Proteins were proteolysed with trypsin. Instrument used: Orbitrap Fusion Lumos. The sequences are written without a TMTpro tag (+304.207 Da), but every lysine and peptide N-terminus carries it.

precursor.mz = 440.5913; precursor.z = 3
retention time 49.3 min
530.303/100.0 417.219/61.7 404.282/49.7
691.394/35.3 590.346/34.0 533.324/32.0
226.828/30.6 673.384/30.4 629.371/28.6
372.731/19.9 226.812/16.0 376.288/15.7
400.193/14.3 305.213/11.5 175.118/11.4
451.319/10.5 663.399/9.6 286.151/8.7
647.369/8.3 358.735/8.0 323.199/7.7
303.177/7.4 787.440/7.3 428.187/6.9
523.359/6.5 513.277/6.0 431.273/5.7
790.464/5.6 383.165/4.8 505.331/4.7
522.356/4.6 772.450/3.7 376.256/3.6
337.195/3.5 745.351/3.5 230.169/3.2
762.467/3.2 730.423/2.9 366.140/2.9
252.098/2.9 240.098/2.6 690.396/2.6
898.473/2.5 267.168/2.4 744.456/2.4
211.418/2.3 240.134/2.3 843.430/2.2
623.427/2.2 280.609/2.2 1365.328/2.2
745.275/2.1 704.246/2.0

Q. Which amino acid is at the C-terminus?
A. Arginine (R)

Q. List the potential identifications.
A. VEGTVLNQR
Conf.: 99%

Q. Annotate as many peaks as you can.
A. 175.118 -> y1 | 286.151 -> y2-NH3 | 303.177 -> y2 | 305.213 -> tag ion | 376.288 -> a1 | 400.193 -> y3-NH3 | 404.282 -> b1 | 417.219 -> y3 | 505.331 -> a2 | 513.277 -> y4-NH3 | 530.303 -> y4 | 533.324 -> b2 | 590.346 -> b3 | 629.371 -> y5 | 663.399 -> a4 | 673.384 -> b4-H2O | 691.394 -> b4 | 730.423 -> y6 | 762.467 -> a5 | 772.450 -> b5-H2O | 787.440 -> y7 | 790.464 -> b5 | 898.473 -> y8-H2O

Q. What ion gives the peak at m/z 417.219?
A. The peak at m/z 417.219 is y3: the last 3 residues (NQR), charge 1+.

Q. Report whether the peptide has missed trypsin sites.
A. No.

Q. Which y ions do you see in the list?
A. y1, y2, y3, y4, y5, y6 and y7.

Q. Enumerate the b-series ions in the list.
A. b1, b2, b3, b4 and b5.